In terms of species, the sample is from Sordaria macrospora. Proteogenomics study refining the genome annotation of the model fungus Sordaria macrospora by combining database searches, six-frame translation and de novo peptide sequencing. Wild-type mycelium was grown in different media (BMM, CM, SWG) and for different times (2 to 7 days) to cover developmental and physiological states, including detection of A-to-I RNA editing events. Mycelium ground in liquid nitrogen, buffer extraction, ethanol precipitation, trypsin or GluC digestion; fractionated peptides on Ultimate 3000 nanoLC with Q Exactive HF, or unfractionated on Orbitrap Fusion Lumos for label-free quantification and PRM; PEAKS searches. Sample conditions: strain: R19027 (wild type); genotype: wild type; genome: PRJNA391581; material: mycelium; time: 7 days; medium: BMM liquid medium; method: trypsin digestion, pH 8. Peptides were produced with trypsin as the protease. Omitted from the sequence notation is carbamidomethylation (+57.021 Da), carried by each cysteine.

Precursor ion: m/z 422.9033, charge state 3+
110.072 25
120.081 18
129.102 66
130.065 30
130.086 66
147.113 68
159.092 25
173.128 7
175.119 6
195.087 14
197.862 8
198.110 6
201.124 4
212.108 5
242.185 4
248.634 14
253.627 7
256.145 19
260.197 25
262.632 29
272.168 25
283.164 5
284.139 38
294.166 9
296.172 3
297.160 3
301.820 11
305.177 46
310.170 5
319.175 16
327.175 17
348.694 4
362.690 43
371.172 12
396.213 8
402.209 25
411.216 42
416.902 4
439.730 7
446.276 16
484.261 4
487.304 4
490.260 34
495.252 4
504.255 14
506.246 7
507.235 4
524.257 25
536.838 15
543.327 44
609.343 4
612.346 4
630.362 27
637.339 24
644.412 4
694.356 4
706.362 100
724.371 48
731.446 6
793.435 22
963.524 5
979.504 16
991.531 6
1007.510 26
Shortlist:
#1 HRETLSPWLK 99%
Modified residues: none
Calculated monoisotopic mass: 1265.6881 Da
Intensity explained: 75%
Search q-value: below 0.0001
Source protein: HECT-type E3 ubiquitin transferase (SMACR_06263, A0A8S8ZDN5)
Residues: 12-21
Species: Sordaria macrospora
Neutral mass: 1265.688 Da
Peak labels: 147.113 y(1)+, 260.197 y(2)+, 446.276 y(3)+, 543.327 y(4)+, 272.168 y(4)++, 630.362 y(5)+, 294.166 b(2)+, 212.108 b(3)++, 524.257 b(4)+, 262.632 b(4)++, 637.339 b(5)+, 319.175 b(5)++, 724.371 b(6)+, 362.690 b(6)++, 411.216 b(7)++, 1007.510 b(8)+, 504.255 b(8)++, 129.102 y(1)-H2O+, 130.086 y(1)-NH3+, 242.185 y(2)-H2O+, 612.346 y(5)-H2O+, 506.246 b(4)-H2O+, 507.235 b(4)-NH3+, 253.627 b(4)-H2O++, 310.170 b(5)-H2O++, 706.362 b(6)-H2O+, 402.209 b(7)-H2O++, 495.252 b(8)-H2O++, 609.343 a(5)+, 979.504 a(8)+, 416.902 precursor-H2O+++, 173.128 LS-CO internal, 201.124 LS internal, 256.145 PW-CO internal, 284.139 PW internal, 371.172 SPW internal, 110.072 Imm-H, 159.092 Imm-W